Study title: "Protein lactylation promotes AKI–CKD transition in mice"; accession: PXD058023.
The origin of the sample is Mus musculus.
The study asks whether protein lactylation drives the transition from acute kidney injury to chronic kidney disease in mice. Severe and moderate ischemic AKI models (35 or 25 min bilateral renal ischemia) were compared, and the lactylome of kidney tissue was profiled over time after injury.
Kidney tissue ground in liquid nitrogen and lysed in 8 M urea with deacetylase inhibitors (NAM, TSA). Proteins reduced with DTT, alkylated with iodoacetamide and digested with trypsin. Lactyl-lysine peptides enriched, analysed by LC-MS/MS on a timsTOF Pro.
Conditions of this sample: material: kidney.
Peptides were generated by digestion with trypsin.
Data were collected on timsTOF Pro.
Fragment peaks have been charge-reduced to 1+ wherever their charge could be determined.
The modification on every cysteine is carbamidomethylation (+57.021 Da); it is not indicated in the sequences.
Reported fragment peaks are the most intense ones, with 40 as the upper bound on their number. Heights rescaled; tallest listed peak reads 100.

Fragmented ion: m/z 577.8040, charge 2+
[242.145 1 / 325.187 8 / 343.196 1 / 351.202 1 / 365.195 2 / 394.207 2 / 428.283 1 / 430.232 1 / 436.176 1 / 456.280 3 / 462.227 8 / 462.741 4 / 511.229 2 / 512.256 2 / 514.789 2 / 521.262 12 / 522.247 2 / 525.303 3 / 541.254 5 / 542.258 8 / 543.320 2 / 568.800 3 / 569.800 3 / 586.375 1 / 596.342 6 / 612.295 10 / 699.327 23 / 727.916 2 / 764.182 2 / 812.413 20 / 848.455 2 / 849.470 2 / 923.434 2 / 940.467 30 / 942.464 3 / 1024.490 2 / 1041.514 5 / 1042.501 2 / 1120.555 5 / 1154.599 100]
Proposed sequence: ITQLSAPHCK
Estimated confidence: secure, 99%
Next best: -
Mass error: +1.8 ppm; Matched intensity: 85%; Bond coverage: 7 of 9; From protein: 2-aminomuconic semialdehyde dehydrogenase (Aldh8a1, Q8BH00); Taxon: Mus musculus
Peaks accounted for: 1154.599 [precursor], 940.467 [y8], 699.327 [y6], 812.413 [y7], 521.262 [y9++], 612.295 [y5], 462.227 [y8-NH3++], 325.187 [b3-H2O], 596.342 [b6-H2O], 541.254 [y4], 1041.514 [y9], 525.303 [b5-H2O], 456.280 [b4], 568.800 [precursor-H2O++], 848.455 [b8], 923.434 [y8-NH3], 543.320 [b5], 512.256 [y9-H2O++], 1024.490 [y9-NH3], 430.232 [int. TQLS], 343.196 [b3], 428.283 [a4]